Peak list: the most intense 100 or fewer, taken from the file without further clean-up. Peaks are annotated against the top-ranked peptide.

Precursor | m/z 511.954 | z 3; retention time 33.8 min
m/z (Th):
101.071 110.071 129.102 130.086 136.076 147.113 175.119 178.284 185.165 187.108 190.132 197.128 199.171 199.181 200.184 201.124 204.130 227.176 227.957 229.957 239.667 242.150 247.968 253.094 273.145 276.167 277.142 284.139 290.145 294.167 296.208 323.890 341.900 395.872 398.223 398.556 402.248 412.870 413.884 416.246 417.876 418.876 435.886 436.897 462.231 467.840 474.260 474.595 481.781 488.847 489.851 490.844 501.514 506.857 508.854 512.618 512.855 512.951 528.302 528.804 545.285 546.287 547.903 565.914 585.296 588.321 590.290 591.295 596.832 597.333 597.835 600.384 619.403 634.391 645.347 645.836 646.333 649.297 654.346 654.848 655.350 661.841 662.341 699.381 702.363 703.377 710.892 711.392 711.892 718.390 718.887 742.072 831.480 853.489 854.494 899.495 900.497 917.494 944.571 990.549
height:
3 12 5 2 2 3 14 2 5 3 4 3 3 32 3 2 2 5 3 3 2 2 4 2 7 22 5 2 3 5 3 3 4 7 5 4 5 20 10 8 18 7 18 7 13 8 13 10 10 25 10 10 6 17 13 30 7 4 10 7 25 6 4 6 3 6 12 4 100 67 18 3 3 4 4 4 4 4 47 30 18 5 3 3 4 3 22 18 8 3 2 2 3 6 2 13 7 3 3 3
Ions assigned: 175.119 is y1 +R | 276.167 is y2 +T | 462.231 is y4 +GE | 590.290 is y5 +Q | 703.377 is y6 +I | 899.495 is y8 +PV | 528.302 is y9^2 +R | 596.832 is y10^2 +H | 398.223 is y10^3 | 654.346 is y11^2 +D | 710.892 is y12^2 +L | 474.260 is y12^3 | 227.176 is b2 +LL | 831.480 is b7 | 416.246 is b7^2 | 944.571 is b8 +I | 588.321 is y10-17^2 | 645.347 is y11-18^2 | 645.836 is y11-17^2 | 199.181 is a2 | 197.128 is internal PV | 242.150 is internal IQ | 253.094 is internal DH | 294.167 is internal HR | 101.071 is immonium Q | 110.071 is immonium H | 200.184 is a2+i | 398.556 is y10^3+i | 474.595 is y12^3+i | 528.804 is y9^2+i | 591.295 is y5+i | 597.333 is y10^2+i | 597.835 is y10^2+2i | 646.333 is y11-17^2+i | 654.848 is y11^2+i | 655.350 is y11^2+2i | 711.392 is y12^2+i | 711.892 is y12^2+2i | 900.497 is y8+i
Leading candidate: LLDHRPVIQGETR (prob. 0.99)
Modifications: none
Chemical formula: C66H112N22O20
Theoretical neutral mass: 1532.8423 Da
Explained intensity: 59%
Protein: Biogenesis of lysosome-related organelles complex 1 subunit 5 (BLOC1S5, Q8TDH9)
Residues: 46-58
Protein's organism: Homo sapiens

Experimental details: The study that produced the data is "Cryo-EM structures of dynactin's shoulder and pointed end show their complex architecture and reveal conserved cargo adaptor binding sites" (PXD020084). Sample species: Homo sapiens. Experimental condition: run type: fraction series; material: purified dynactin complex from brain; treatment: BS3 crosslinking; dose: 1.5 mM BS3; time: 2 hours crosslinking at 4 °C; extract: strong cation exchange crosslink enrichment; fraction: SCX fractions 22-23. Proteins were subjected to digestion with trypsin. MS instrument: Orbitrap Fusion Lumos.